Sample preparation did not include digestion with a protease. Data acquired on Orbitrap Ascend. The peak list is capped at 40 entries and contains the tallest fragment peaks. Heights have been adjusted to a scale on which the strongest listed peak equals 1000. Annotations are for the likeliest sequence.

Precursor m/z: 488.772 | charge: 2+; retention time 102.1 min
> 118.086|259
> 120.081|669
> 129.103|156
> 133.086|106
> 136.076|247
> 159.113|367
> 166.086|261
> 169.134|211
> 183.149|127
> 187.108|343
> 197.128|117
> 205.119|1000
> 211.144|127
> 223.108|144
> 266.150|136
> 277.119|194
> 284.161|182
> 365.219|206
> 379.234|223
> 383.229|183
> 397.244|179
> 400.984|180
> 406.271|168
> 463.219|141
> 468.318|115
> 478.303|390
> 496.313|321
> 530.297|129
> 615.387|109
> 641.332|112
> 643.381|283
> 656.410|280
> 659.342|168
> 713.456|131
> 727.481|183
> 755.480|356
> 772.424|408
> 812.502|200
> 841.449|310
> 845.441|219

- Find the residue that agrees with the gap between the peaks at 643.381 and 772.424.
  The difference is 129.043, which corresponds to glutamate (E), residue mass 129.043.

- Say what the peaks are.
  118.086 -> y1 +V, 205.119 -> y2 +S, 211.144 -> b2 +LP, 397.244 -> b4 +VS, 496.313 -> b5 +V, 643.381 -> b6 +F, 772.424 -> b7 +E, 187.108 -> y2-H2O, 463.219 -> y4-H2O, 845.441 -> y8-H2O, 379.234 -> b4-H2O, 478.303 -> b5-H2O, 841.449 -> b8-H2O, 183.149 -> a2, 468.318 -> a5, 615.387 -> a6, 169.134 -> int. PV-CO, 197.128 -> int. PV, 266.150 -> int. PVS-H2O, 277.119 -> int. FE, 284.161 -> int. PVS, 383.229 -> int. PVSV, 530.297 -> int. PVSVF, 659.342 -> int. PVSVFE, 120.081 -> immonium F

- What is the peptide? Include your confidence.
  1) LPVSVFESV (0.99)

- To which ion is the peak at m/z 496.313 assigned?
  Peak at m/z 496.313, assigned b5: the first 5 residues (LPVSV), charge 1+.